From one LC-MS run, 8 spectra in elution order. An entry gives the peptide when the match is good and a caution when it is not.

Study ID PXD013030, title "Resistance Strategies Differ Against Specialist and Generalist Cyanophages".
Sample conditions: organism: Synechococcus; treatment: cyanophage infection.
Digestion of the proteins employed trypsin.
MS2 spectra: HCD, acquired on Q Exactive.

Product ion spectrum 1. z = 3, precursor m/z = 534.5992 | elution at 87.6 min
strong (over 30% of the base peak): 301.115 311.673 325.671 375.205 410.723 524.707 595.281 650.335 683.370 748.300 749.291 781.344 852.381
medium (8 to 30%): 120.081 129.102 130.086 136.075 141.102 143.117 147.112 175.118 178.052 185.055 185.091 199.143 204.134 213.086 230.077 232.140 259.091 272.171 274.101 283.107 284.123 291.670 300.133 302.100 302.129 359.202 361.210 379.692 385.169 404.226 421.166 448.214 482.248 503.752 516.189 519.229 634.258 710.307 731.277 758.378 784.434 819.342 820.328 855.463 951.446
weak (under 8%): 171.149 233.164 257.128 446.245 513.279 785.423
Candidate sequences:
  LRGEGHVAADFSEGR selected as M+1	99%
Calculated mass: 1599.7754 Da
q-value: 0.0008
Annotated peaks: 325.67 -> b6²⁺ | 852.38 -> y8 | 650.34 -> b6 | 781.34 -> y7 | 375.21 -> b7²⁺ | 410.72 -> b8²⁺ | 595.28 -> y5 | 710.31 -> y6 | 175.12 -> y1 | 120.08 -> Imm-F | 503.75 -> b10²⁺ | 274.10 -> internal SEG | 232.14 -> y2 | 951.45 -> y9 | 448.21 -> y4 | 513.28 -> b5 | 446.25 -> b9²⁺

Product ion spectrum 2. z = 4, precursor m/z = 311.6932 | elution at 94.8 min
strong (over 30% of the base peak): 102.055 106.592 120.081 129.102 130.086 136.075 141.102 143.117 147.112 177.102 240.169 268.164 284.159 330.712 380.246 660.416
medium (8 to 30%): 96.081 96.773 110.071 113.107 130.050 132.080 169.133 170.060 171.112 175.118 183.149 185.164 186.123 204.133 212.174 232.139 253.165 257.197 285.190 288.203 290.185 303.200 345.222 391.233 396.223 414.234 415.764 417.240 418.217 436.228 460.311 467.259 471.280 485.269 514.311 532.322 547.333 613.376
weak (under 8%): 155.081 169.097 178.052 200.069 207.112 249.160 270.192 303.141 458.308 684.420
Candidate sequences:
  K(+57.02)VEAIVRPFK	55%
  (+57.02)-KVEAIVRPFK	30%
Annotated peaks under the best match: 102.06 -> Imm-E | 129.10 -> y1-H2O | 120.08 -> Imm-F | 380.25 -> y6²⁺ | 268.16 -> b2-NH3 | 130.09 -> y1-NH3 | 147.11 -> y1 | 547.33 -> y4 | 415.76 -> y7²⁺ | 471.28 -> y8-H2O²⁺ | 414.23 -> b3 | 257.20 -> a2 | 391.23 -> y3 | 285.19 -> b2 | 396.22 -> b3-H2O | 467.26 -> b4-H2O | 485.27 -> b4

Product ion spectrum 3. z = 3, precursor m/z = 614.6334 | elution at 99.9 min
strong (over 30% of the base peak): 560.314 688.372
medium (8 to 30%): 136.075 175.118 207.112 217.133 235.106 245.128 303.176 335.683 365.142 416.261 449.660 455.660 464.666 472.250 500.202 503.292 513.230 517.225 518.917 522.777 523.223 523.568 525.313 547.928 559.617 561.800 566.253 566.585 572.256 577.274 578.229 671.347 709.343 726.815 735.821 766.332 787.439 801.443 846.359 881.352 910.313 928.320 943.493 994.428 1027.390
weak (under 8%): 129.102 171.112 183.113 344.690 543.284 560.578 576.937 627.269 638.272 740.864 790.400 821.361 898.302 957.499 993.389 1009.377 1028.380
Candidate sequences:
  LSSHLQQNIH(+57.02)DYSSR	40%
Annotated peaks: 175.12 -> y1 | 136.08 -> Imm-Y | 709.34 -> y11²⁺ | 577.27 -> y14³⁺ iso1 | 245.13 -> y2-NH3 | 547.93 -> y13³⁺ | 518.92 -> y12³⁺ | 576.94 -> y14³⁺ | 183.11 -> b2-H2O | 821.36 -> y6 | 627.27 -> y5

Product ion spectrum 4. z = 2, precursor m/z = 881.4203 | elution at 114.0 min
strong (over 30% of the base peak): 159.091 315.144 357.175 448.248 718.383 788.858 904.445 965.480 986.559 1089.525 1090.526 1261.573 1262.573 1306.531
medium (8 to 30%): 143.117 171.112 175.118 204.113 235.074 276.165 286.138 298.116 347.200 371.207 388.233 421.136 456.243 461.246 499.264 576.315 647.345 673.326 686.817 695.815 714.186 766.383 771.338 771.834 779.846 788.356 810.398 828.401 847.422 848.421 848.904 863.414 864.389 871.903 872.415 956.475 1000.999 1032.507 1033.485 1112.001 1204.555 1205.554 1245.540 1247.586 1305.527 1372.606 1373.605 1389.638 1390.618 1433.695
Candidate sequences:
  LAWQGDGQGEAAQTATR selected as M+2	98%
Calculated mass: 1758.8285 Da
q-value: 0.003
Annotated peaks: 1262.57 -> y13 iso1 | 159.09 -> Imm-W | 1261.57 -> y13 | 904.45 -> y9 | 788.86 -> y15²⁺ iso1 | 1090.53 -> y11 iso1 | 1089.53 -> y11 | 448.25 -> y4 | 718.38 -> y7 | 175.12 -> y1 | 647.35 -> y6 | 1205.55 -> y12 iso1 | 371.21 -> b3 | 576.32 -> y5 | 1389.64 -> y14 | 788.36 -> y15²⁺ | 848.42 -> y8 iso1 | 871.90 -> precursor-NH3²⁺ | 1032.51 -> y10 | 1204.56 -> y12 | 1373.61 -> y14-NH3 iso1 | 779.85 -> y15-NH3²⁺ | 347.20 -> y3 | 276.17 -> y2 | 847.42 -> y8 | 499.26 -> b4 | 1372.61 -> y14-NH3

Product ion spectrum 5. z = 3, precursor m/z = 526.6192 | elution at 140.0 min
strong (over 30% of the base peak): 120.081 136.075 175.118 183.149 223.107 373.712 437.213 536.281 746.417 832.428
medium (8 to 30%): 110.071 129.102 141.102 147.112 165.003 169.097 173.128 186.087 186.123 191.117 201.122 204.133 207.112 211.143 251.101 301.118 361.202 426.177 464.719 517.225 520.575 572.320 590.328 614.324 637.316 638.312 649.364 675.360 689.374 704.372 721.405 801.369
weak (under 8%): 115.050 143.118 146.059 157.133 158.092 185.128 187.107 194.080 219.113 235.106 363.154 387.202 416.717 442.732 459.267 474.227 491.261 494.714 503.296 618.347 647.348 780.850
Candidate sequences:
  AFK(+57.02)SVGGQPIVFDR	65%
  (+57.02)-AFKSVGGQPIVFDR	10%
Annotated peaks under the best match: 746.42 -> y6 | 536.28 -> y4 | 373.71 -> y6²⁺ | 183.15 -> internal PI-CO | 175.12 -> y1 | 437.21 -> y3 | 120.08 -> Imm-F | 832.43 -> b8 | 649.36 -> y5 | 211.14 -> internal PI | 191.12 -> a2 | 572.32 -> b5-H2O | 169.10 -> internal SV-H2O | 590.33 -> b5 | 704.37 -> b7 | 186.09 -> internal GQ | 115.05 -> internal GG | 647.35 -> b6 | 491.26 -> b4 | 387.20 -> b3-NH3 | 416.72 -> b8²⁺ | 219.11 -> b2 | 158.09 -> y1-NH3 | 187.11 -> internal SV

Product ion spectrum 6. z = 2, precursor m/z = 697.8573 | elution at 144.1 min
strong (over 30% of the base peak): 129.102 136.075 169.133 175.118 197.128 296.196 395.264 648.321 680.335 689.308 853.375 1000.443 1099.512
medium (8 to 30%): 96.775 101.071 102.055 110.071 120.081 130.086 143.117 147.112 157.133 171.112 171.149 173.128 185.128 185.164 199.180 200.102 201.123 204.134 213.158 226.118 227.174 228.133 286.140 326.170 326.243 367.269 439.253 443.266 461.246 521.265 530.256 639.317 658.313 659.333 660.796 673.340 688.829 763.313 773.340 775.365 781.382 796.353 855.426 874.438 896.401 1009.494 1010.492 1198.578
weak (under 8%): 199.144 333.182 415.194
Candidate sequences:
  VPVVFGGW(+31.99)TSASR	90%
Calculated mass: 1393.6990 Da
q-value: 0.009
Annotated peaks: 197.13 -> b2 | 1000.44 -> y9 | 296.20 -> b3 | 853.38 -> y8 | 1099.51 -> y10 | 648.32 -> y12²⁺ | 169.13 -> a2 | 175.12 -> y1 | 395.26 -> b4 | 120.08 -> Imm-F | 1198.58 -> y11 | 367.27 -> a4 | 796.35 -> y7 | 521.27 -> y5 | 443.27 -> internal PVVF | 171.15 -> internal VV-CO | 639.32 -> y12-H2O²⁺ | 874.44 -> b8 | 199.14 -> internal VV

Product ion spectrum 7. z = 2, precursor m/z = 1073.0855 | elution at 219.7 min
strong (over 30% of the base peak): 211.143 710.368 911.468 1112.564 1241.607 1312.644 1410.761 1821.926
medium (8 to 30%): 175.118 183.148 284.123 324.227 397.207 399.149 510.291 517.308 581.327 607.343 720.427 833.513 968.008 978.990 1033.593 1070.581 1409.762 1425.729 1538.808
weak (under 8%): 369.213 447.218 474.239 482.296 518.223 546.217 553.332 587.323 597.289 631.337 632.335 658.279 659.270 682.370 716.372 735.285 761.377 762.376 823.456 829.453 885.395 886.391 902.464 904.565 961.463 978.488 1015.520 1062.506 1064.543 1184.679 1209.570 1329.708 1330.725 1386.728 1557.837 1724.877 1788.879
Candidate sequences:
  PLIPGELLAEPGELELNANR	99%
Calculated mass: 2144.1477 Da
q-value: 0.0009
Annotated peaks: 1112.56 -> y10 | 911.47 -> y17²⁺ | 211.14 -> b2 | 1821.93 -> y17 | 1312.64 -> y12 | 1241.61 -> y11 | 1425.73 -> y13 | 284.12 -> internal PGE | 397.21 -> internal IPGE | 324.23 -> b3 | 183.15 -> a2 | 510.29 -> internal PGELL | 1033.59 -> b10 | 581.33 -> internal PGELLA | 968.01 -> y18²⁺ | 720.43 -> b7 | 607.34 -> b6 | 1538.81 -> y14 | 833.51 -> b8 | 175.12 -> y1 | 902.46 -> y17-H2O²⁺ | 587.32 -> y5 | 829.45 -> y7 | 1724.88 -> y16 | 716.37 -> y6 | 474.24 -> y4 | 1015.52 -> y9

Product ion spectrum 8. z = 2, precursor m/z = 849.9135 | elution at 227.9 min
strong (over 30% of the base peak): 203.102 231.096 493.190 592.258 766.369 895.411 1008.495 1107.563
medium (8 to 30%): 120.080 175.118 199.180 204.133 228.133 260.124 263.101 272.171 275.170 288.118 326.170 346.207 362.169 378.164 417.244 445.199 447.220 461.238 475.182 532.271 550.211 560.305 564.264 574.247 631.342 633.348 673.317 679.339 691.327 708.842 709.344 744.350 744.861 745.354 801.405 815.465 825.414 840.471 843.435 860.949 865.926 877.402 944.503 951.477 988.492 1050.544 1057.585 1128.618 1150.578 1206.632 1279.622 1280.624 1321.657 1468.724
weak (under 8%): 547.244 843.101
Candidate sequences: none found